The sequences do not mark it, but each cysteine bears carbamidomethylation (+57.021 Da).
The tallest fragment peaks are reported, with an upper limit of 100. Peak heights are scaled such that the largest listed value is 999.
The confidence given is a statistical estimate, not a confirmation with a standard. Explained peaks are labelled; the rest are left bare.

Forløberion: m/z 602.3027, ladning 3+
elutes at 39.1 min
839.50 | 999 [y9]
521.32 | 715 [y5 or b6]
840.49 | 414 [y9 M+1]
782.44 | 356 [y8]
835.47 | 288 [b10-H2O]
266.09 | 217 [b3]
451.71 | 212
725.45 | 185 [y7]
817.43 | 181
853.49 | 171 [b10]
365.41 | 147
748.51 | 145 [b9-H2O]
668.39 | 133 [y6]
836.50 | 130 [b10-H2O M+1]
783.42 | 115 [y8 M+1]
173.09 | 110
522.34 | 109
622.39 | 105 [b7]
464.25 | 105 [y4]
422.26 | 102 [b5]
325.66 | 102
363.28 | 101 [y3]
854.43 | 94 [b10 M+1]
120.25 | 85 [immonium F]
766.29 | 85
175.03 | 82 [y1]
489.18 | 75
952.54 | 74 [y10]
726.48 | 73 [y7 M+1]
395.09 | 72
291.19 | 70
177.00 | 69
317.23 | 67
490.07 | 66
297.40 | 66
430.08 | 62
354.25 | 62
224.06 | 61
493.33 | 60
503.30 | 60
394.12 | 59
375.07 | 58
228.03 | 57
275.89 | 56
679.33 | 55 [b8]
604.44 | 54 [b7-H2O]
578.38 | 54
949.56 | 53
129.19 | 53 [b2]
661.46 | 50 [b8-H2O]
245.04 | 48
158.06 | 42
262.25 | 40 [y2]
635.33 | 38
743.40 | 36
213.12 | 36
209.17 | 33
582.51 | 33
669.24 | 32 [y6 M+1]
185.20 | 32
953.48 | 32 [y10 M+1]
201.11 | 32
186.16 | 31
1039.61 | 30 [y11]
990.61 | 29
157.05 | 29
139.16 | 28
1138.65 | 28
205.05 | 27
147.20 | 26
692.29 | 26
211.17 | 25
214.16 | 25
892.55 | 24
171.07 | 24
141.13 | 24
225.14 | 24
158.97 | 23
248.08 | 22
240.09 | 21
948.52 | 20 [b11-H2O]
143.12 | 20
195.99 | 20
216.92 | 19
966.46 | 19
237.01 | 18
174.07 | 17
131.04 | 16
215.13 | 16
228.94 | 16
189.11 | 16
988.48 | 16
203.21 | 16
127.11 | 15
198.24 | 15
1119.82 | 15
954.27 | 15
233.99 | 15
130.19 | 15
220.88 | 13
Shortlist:
- GAHVGVTGSSIGGGFGTTSR (prob. 0.99)
Mods: none | Molecular formula: C75H121N25O27 | Calculated monoisotopic mass: 1803.8864 Da | Mass error: -0.1 ppm | Intensity explained: 62% | Order not shown by the fragments: G1-A2, V4-G5, V6-T7, F15-G16

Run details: Species: Fusarium oxysporum f. sp. lycopersici 4287. The sample: strain: 4287; extract: secreted proteins, 3 kDa cutoff concentrate, in-gel trypsin digest. Proteins were proteolysed with trypsin. Instrument = LTQ Orbitrap Elite. Fragments were measured at unit resolution, so match them within 0.5 m/z.